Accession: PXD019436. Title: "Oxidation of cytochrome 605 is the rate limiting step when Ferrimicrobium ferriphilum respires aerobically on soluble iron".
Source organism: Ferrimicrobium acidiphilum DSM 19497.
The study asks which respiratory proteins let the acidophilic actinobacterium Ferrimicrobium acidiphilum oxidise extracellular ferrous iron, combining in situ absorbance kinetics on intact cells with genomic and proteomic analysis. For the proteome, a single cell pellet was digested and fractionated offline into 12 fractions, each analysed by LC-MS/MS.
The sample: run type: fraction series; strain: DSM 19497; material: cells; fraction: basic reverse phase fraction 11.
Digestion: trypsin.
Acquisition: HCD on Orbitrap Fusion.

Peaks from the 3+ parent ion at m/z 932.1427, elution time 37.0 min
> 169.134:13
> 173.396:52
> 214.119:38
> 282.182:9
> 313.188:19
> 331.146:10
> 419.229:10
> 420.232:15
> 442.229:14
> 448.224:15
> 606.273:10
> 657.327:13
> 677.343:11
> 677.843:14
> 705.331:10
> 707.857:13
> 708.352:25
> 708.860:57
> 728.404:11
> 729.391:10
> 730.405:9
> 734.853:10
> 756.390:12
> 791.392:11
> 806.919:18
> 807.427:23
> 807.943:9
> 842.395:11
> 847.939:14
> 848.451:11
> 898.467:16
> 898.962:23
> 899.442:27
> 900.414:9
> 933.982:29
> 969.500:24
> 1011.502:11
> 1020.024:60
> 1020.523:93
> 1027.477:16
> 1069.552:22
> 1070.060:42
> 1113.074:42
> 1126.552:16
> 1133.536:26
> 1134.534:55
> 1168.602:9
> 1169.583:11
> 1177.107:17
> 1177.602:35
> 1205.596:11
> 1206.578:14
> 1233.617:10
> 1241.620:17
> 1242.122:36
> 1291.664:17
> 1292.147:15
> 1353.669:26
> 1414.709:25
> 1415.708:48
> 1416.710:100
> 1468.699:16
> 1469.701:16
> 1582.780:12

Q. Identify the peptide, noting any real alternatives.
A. VNVEQSVTAATLLDGGIVQGHVDC(+57.02)VGR (prob. 99%)

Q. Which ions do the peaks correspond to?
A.
ion	m/z
b2	214.119
b3	313.188
b4	442.229
y5	606.273
b6	657.327
y13^2	677.343
y13^2 iso1	677.843
y6	705.331
y14^2	734.853
b7	756.390
y15^2	791.392
y7	842.395
y16^2	847.939
y17^2	898.467
y17^2 iso1	898.962
y18^2	933.982
y19^2	969.500
y20-NH3^2	1011.502
y20^2	1020.024
y20^2 iso1	1020.523
y9	1027.477
y21^2	1069.552
y21^2 iso1	1070.060
y22^2	1113.074
y10	1126.552
y23-NH3^2	1168.602
y23^2	1177.107
y23^2 iso1	1177.602
y24^2	1241.620
y24^2 iso1	1242.122
y13	1353.669
y14	1468.699
y14 iso1	1469.701